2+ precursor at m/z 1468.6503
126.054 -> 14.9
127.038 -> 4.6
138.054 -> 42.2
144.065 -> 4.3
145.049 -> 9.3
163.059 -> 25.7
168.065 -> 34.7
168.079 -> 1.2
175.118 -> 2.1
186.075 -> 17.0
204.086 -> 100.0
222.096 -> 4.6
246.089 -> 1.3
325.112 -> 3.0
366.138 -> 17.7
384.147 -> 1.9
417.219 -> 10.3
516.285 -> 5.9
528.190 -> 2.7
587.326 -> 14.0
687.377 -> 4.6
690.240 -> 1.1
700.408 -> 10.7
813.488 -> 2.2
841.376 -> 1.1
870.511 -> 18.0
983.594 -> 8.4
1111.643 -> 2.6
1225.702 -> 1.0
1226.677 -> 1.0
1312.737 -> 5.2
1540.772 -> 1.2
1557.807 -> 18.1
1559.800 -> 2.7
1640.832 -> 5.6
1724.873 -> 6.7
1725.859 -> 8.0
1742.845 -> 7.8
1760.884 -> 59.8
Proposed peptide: N[+1378.4757]MSNQLGLLAVNQR 90%
PTMs: an N-glycan of composition HexNAc2Hex6 on N1
Formula: C116H198N24O61S
Mass error: +0.4 ppm
Cleavages seen: 11 of 13
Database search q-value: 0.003
Organism: Homo sapiens
Residues whose order the peaks leave open: N1-M2, N12-Q13
Ions assigned: 204.086 = oxonium HexNAc | 1760.884 = Y1 | 138.054 = oxonium HexNAc fragment | 168.065 = oxonium HexNAc-2H2O | 1557.807 = Y0 | 870.511 = y8 | 366.138 = oxonium HexHexNAc | 186.075 = oxonium HexNAc-H2O | 587.326 = y5 | 700.408 = y6 | 417.219 = y3 | 983.594 = y9 | 516.285 = y4 | 1312.737 = y12 | 144.065 = oxonium HexNAc fragment | 528.190 = oxonium Hex2HexNAc | 1111.643 = y10 | 813.488 = y7 | 175.118 = y1 | 246.089 = b2 | 841.376 = b8-NH3 | 1225.702 = y11

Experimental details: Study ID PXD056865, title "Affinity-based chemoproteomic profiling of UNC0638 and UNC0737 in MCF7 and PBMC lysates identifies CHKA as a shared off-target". Source species: Homo sapiens. Conditions of this sample: strain: peripheral blood mononuclear cells; material: whole cell lysate; extract: affinity pull-down on immobilised UNC0965 (biotinylated UNC0638). The protease here was trypsin. Spectrometer: Q Exactive. Fragment peaks have been charge-reduced to 1+ wherever their charge could be determined.